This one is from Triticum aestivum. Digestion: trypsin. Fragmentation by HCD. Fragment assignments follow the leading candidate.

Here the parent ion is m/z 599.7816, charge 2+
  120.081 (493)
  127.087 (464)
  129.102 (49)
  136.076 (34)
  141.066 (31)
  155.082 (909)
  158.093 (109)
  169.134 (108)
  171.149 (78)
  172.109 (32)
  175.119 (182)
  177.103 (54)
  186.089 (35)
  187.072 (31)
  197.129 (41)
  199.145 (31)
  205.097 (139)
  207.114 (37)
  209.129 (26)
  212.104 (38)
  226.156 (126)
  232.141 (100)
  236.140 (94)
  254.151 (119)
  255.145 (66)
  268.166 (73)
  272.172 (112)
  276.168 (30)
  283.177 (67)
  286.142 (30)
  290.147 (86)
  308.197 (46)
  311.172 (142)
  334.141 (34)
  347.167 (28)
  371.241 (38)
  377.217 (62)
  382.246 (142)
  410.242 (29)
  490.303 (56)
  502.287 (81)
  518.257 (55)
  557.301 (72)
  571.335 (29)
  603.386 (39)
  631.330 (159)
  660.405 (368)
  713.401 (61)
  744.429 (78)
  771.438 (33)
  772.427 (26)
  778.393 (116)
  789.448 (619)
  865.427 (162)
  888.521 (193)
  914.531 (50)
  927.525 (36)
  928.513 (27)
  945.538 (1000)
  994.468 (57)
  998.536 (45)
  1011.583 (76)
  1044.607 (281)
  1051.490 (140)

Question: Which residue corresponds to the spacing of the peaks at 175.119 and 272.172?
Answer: Peak-to-peak difference 97.053; matches proline (P), residue mass 97.053.

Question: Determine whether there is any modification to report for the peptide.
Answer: Nope.

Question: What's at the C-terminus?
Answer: Residue: arginine (R).

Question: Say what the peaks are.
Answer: 120.081 imm(F), 158.093 y1-NH3, 175.119 y1, 177.103 a2, 205.097 b2, 255.145 y2-NH3, 272.172 y2, 334.141 b3, 371.241 y3, 502.287 y4, 631.330 y5, 778.393 y6, 865.427 y7, 994.468 y8, 1051.490 y9

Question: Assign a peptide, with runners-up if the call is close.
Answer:
#1 FGESFEMVPR [very strong, 99%]
Looks chimeric with: GPVGVEGLLTTR, 2+, precursor 599.84. Ions: 155.082 b2, 254.151 b3, 276.168 y2, 311.172 b4, 377.217 y3, 410.242 b5, 490.303 y4, 603.386 y5, 660.405 y6, 789.448 y7, 888.521 y8, 945.538 y9, 1044.607 y10